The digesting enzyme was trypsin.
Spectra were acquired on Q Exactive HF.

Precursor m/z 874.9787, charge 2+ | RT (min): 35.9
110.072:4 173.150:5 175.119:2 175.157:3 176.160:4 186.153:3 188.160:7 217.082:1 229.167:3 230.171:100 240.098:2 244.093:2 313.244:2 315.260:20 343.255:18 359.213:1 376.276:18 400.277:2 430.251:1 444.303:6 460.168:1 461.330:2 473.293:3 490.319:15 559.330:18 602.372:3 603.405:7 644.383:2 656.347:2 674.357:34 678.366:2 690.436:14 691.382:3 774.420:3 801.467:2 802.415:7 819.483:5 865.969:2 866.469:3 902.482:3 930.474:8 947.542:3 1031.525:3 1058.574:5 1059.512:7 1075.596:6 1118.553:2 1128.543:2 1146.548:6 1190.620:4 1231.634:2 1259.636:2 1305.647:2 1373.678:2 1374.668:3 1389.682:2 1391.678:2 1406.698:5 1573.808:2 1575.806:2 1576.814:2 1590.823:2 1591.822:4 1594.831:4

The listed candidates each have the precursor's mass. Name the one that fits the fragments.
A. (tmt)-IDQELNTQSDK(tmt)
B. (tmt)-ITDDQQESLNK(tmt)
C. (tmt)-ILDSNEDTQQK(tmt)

(tmt)-ITDDQQESLNK(tmt), choice B.

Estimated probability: 99%
What each peak is: 230.171 (intact tag); 674.357 (b4); 315.260 (a1); 559.330 (b3); 343.255 (b1); 376.276 (y1); 490.319 (y2); 690.436 (y4); 930.474 (b6); 802.415 (b5); 1059.512 (b7); 603.405 (y3); 1075.596 (y7); 444.303 (b2); 1146.548 (b8); 819.483 (y5); 1406.698 (y10); 1058.574 (y7-NH3); 1190.620 (y8); 902.482 (a6); 774.420 (a5); 947.542 (y6); 473.293 (y2-NH3); 1031.525 (a7); 866.469 (precursor-NH3²⁺); 1373.678 (b10); 1128.543 (b8-H2O); 1259.636 (b9); 656.347 (b4-H2O); 801.467 (y5-H2O); 1231.634 (a9); 1305.647 (y9); 1118.553 (a8); 865.969 (precursor-H2O²⁺); 1389.682 (y10-NH3); 244.093 (internal-DQ); 460.168 (internal-TDDQ); 217.082 (internal-TD)